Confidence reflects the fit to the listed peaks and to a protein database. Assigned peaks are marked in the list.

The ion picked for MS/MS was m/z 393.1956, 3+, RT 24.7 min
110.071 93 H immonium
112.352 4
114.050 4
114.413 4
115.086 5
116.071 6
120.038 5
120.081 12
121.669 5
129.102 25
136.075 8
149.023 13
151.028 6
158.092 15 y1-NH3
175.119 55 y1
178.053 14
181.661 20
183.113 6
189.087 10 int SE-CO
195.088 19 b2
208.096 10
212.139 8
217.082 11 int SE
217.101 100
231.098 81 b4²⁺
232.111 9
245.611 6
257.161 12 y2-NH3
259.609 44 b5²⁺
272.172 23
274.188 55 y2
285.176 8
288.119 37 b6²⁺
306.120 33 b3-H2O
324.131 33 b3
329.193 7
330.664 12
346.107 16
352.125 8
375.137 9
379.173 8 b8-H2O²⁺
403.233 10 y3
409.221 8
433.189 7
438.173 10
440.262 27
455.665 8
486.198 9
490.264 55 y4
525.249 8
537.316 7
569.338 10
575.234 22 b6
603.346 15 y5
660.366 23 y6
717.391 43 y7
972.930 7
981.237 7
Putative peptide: HGEHGGLSEVR 99%
Mods: none; Theoretical neutral mass: 1176.5636 Da; Precursor mass error: +1.2 ppm; Bond coverage: 9 of 10; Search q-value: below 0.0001

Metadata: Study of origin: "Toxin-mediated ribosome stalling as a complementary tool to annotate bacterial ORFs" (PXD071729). The sample was sourced from Mycobacterium tuberculosis H37Rv. Enzymatic digestion was performed using trypsin. The mass spectrometer used for acquisition was Orbitrap Eclipse.